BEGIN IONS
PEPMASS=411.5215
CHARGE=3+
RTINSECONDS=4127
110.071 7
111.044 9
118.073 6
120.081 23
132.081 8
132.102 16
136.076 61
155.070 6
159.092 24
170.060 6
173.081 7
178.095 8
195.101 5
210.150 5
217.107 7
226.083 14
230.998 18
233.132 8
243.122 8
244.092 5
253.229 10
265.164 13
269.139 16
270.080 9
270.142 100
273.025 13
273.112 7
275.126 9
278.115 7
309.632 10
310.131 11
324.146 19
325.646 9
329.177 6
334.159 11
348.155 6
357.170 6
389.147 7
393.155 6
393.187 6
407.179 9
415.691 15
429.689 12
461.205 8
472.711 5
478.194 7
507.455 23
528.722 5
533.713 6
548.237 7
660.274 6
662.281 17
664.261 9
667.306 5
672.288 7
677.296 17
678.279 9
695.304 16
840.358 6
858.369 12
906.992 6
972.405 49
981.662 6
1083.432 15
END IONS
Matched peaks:
| m/z | ion |
|---|---|
| 132.102 | y1 +L |
| 324.146 | b2 +WH |
| 461.205 | b3 +H |
| 548.237 | b4 +S |
| 695.304 | b5 +F |
| 348.155 | b5^2 |
| 858.369 | b6 +Y |
| 429.689 | b6^2 |
| 972.405 | b7 +N |
| 667.306 | y5-18 |
| 677.296 | b5-18 |
| 840.358 | b6-18 |
| 478.194 | b7-17^2 |
| 110.071 | imm. H |
| 120.081 | imm. F |
| 136.076 | imm. Y |
| 159.092 | imm. W |
Candidate sequences:
1. WHHSFYNEL, confident, 99%
Modifications: none
Matched intensity: 37%
Bond coverage: 7 of 8
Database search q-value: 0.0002
Observed mass: 1231.543 Da
Stretches of unproven order: W1-H2

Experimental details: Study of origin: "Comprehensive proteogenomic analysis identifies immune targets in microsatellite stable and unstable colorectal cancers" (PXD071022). Organism: Homo sapiens. Experimental condition: material: primary tumor tissue (colon); clinical group: colorectal adenocarcinoma; extract: HLA class I peptides (W6/32 immunoprecipitation). Protease treatment was omitted before the peptides were measured. Mass spectrometer: Orbitrap Ascend.